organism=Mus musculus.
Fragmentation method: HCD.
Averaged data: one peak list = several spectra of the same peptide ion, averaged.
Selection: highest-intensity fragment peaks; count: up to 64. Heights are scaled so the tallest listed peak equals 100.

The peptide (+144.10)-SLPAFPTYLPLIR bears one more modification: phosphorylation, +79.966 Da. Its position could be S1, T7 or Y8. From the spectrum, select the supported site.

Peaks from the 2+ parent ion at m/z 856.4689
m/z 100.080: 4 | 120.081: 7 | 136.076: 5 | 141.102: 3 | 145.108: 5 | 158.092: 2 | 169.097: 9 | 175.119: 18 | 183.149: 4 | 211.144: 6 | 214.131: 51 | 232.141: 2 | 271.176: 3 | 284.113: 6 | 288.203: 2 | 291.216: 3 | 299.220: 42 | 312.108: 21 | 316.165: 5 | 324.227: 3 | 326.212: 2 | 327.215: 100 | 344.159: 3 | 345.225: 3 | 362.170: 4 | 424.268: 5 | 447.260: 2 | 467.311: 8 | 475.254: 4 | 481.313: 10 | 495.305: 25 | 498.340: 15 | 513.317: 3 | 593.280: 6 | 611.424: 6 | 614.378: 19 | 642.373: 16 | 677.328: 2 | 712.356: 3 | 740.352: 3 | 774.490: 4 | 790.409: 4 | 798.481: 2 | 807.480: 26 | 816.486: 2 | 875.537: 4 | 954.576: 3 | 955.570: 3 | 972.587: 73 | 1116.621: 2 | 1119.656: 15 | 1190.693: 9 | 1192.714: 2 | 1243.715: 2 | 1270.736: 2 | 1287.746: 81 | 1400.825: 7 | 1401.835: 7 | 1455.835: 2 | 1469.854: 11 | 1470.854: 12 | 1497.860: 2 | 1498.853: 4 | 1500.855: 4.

Compatible with b1+ at 312.108, y8+ at 972.587 and y11+ at 1287.746: S1. Not compatible: T7. Judged by b1+ at 312.108, y8+ at 972.587 and y11+ at 1287.746, the fit is to S1 and not to Y8. The peptide is (+144.10)-S(+79.97)LPAFPTYLPLIR; the site is S1.

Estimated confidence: 0.99
What each peak is: 120.08 [immonium F] | 136.08 [immonium Y] | 141.10 [internal PA-CO] | 145.11 [cleaved tag] | 158.09 [y1-NH3+] | 169.10 [internal PA] | 175.12 [y1+] | 183.15 [internal LP-CO] | 211.14 [internal LP] | 271.18 [y2-NH3+] | 284.11 [a1+] | 288.20 [y2+] | 312.11 [b1+] | 316.17 [internal PAF] | 324.23 [internal LPL] | 327.22 [b2-H3PO4+] | 344.16 [internal PTY-H2O] | 362.17 [internal PTY] | 424.27 [b3-H3PO4+] | 475.25 [internal PTYL] | 481.31 [y4-NH3+] | 495.31 [b4-H3PO4+] | 498.34 [y4+] | 593.28 [b4+] | 611.42 [y5+] | 642.37 [b5-H3PO4+] | 677.33 [internal PAFPTY] | 712.36 [a5+] | 740.35 [b5+] | 774.49 [y6+] | 807.48 [prec-H3PO4++] | 875.54 [y7+] | 954.58 [y8-H2O+] | 955.57 [y8-NH3+] | 972.59 [y8+] | 1116.62 [b9-H3PO4+] | 1119.66 [y9+] | 1190.69 [y10+] | 1287.75 [y11+] | 1400.83 [y12+] | 1401.84 [y12+ 13C]